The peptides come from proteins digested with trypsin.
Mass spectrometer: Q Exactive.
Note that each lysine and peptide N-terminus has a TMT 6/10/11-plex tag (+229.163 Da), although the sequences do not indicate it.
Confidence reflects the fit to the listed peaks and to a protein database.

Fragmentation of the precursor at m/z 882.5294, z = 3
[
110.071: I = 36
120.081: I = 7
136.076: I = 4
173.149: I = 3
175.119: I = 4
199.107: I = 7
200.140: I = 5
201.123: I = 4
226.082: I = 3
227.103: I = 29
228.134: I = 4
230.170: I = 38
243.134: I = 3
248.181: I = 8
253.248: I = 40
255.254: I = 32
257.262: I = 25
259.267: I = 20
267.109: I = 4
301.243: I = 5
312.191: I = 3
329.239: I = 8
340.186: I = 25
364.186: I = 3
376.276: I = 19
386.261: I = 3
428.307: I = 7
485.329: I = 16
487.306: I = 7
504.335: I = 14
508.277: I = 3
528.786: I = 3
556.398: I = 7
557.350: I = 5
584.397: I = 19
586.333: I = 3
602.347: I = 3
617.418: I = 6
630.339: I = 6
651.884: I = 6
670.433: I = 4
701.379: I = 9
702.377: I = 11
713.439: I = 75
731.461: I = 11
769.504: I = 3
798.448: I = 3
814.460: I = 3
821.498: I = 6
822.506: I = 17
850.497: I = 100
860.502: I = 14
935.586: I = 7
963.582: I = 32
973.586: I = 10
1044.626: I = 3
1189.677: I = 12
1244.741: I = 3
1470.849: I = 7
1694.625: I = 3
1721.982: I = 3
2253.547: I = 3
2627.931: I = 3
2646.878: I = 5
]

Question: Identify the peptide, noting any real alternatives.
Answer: VVGVEHIPELVSLAIENIQK
Probability: 99%

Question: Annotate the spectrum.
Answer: H immonium 110.07 | internal PE-CO 199.11 | internal NI-CO 200.14 | internal SL 201.12 | internal PE 227.10 | internal NI 228.13 | cleaved tag 230.17 | internal EL 243.13 | internal EH 267.11 | a1 301.24 | b1 329.24 | internal IPE 340.19 | y1 376.28 | b2 428.31 | b3 485.33 | y2 504.34 | a4 556.40 | b4 584.40 | b9-H2O++ 586.33 | y3 617.42 | b10++ 651.88 | b5 713.44 | y4 731.46 | a6 822.51 | b6 850.50 | y5 860.50 | a7 935.59 | b7 963.58 | y6 973.59 | y7 1044.63 | b9 1189.68 | y9 1244.74 | b12-H2O 1470.85

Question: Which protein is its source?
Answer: Protein-L-isoaspartate O-methyltransferase (KIW84_053486, A0A9D4WQK1, Pisum sativum), residues 172 to 191.

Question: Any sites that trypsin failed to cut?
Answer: None.

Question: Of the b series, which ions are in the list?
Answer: b1, b2, b3, b4, b5, b6, b7, b9 and b10.

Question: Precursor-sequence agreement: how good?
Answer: The error is +3.6 ppm relative to the theoretical m/z of 882.5263.